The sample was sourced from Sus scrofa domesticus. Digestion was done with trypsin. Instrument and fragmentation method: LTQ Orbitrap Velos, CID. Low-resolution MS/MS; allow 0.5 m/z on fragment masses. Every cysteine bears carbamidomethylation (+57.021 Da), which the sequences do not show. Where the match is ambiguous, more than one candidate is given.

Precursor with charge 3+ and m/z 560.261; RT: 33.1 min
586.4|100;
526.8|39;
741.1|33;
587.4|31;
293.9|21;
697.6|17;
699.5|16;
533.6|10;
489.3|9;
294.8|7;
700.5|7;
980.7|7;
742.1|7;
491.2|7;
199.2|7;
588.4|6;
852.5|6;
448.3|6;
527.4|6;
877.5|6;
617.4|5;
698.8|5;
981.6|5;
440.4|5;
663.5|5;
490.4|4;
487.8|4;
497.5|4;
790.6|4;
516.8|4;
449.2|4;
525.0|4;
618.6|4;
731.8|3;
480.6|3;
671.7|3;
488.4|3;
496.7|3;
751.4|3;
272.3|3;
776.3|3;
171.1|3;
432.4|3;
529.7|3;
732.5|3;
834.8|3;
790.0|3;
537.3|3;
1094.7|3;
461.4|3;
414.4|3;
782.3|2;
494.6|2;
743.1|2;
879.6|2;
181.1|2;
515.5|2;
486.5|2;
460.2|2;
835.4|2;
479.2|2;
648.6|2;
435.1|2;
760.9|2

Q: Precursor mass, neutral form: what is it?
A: 1677.761 Da, from (m/z − 1.00728) × 3.

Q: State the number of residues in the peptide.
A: Length: 14 residues.

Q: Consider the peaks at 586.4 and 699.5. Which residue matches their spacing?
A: The two peaks differ by 113.1; this matches leucine or isoleucine (L/I), residue mass 113.1.

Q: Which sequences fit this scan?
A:
  TPSCDQYKLPGCPR (99%)

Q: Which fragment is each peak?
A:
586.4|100 y(5);
526.8|39 y(13)³⁺;
741.1|33 y(12)²⁺;
587.4|31 y(5) iso1;
293.9|21 y(5)²⁺;
697.6|17 y(11)²⁺;
699.5|16 y(6);
533.6|10 unassigned;
489.3|9 y(4);
294.8|7 unassigned;
700.5|7 y(6) iso1;
980.7|7 unassigned;
742.1|7 unassigned;
491.2|7 unassigned;
199.2|7 b(2);
588.4|6 unassigned;
852.5|6 b(7);
448.3|6 unassigned;
527.4|6 unassigned;
877.5|6 unassigned;
617.4|5 y(10)²⁺;
698.8|5 unassigned;
981.6|5 unassigned;
440.4|5 unassigned;
663.5|5 unassigned;
490.4|4 unassigned;
487.8|4 unassigned;
497.5|4 unassigned;
790.6|4 unassigned;
516.8|4 unassigned;
449.2|4 unassigned;
525.0|4 unassigned;
618.6|4 unassigned;
731.8|3 unassigned;
480.6|3 unassigned;
671.7|3 unassigned;
488.4|3 unassigned;
496.7|3 unassigned;
751.4|3 unassigned;
272.3|3 y(2);
776.3|3 unassigned;
171.1|3 unassigned;
432.4|3 y(3);
529.7|3 unassigned;
732.5|3 unassigned;
834.8|3 unassigned;
790.0|3 unassigned;
537.3|3 unassigned;
1094.7|3 unassigned;
461.4|3 unassigned;
414.4|3 unassigned;
782.3|2 unassigned;
494.6|2 unassigned;
743.1|2 unassigned;
879.6|2 unassigned;
181.1|2 b(2)-H2O;
515.5|2 unassigned;
486.5|2 unassigned;
460.2|2 unassigned;
835.4|2 unassigned;
479.2|2 unassigned;
648.6|2 unassigned;
435.1|2 unassigned;
760.9|2 unassigned